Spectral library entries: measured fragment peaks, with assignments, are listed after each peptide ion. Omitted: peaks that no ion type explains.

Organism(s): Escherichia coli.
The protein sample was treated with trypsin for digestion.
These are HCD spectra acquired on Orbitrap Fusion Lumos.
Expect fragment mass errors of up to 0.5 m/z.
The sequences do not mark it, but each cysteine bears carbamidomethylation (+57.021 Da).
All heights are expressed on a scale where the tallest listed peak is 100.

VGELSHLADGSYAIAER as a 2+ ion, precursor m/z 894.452
1052.55(100) <y10>
866.47(81) <y8>
1165.69(60) <y11>
1053.54(42) <y10 iso1>
136.10(36) <Imm-Y>
286.20(34) <b3>
175.20(34) <y1>
1166.63(30) <y11 iso1>
981.58(28) <y9>
623.35(28) <b6>
867.48(27) <y8 iso1>
129.16(26) <a2>
595.34(25) <a6>
779.55(22) <a8>
1302.74(18) <y12>
736.45(16) <b7>
1303.82(16) <y12 iso1>
399.25(14) <b4>
1389.78(14) <y13>
605.31(14) <b6-H2O>
157.06(13) <b2>
110.24(13) <Imm-H>
375.20(13) <y3>
304.26(13) <y2>
708.42(12) <a7>
982.55(12) <y9 iso1>
Estimated probability: 99%

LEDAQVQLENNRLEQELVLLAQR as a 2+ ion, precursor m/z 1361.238
1182.99(100) <y20++>
175.15(45) <y1>
848.80(28) <y14++>
358.17(24) <b3>
487.32(19) <y4>
812.60(19) <y7>
374.30(19) <y3>
557.31(18) <b5>
639.37(17) <b6-NH3>
600.41(15) <y5>
429.21(14) <b4>
243.25(14) <b2>
340.24(14) <b3-H2O>
286.20(13) <y2-NH3>
1069.70(13) <y9>
656.35(12) <b6>
215.24(11) <a2>
699.55(11) <y6>
791.66(11) <y13++>
813.50(10) <y7 iso1>
628.36(9) <a6>
303.24(9) <y2>
1070.74(8) <y9 iso1>
583.38(8) <y5-NH3>
1083.43(8) <y18++>
Estimated probability: 99%

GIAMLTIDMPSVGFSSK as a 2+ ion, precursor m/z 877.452
808.48(100) <y8>
242.34(78) <b3>
171.28(52) <b2>
525.39(41) <y5>
120.33(31) <Imm-F>
939.60(30) <y9>
373.36(25) <b4>
1054.61(25) <y10>
143.36(24) <a2>
468.44(22) <y4 or b5-H2O>
809.54(21) <y8 iso1>
355.30(20) <b4-H2O>
321.34(19) <y3>
624.40(19) <y6>
Estimated probability: 90%